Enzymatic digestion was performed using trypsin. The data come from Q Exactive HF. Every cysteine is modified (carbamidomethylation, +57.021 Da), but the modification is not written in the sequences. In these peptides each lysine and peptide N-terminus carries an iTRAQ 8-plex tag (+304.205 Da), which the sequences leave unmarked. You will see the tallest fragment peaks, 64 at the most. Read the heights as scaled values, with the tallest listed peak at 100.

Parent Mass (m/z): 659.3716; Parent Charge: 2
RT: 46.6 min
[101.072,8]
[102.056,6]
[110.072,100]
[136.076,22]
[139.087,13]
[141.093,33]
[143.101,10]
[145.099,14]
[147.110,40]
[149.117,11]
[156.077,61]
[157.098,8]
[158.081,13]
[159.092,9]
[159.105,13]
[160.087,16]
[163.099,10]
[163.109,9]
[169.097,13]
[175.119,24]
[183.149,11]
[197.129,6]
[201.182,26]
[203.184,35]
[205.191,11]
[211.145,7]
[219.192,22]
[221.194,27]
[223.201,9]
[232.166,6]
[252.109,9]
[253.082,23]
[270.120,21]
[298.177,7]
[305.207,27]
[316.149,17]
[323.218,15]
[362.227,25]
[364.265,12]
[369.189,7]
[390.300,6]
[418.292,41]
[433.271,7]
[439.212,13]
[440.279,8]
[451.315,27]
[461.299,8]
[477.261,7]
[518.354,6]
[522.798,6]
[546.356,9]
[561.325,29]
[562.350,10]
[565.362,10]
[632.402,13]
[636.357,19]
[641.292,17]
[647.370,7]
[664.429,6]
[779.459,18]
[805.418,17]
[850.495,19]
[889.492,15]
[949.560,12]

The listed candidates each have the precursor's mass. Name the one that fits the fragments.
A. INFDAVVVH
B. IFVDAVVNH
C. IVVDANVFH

B. b and y ion matches: 2 for A, 9 for B and 2 for C.

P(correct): 0.99
Interpreted peaks:
110.072 → immonium H
156.077 → y1
252.109 → y2-H2O
270.120 → y2
369.189 → y3
390.300 → a1
418.292 → b1
565.362 → b2
664.429 → b3
779.459 → b4
850.495 → b5
949.560 → b6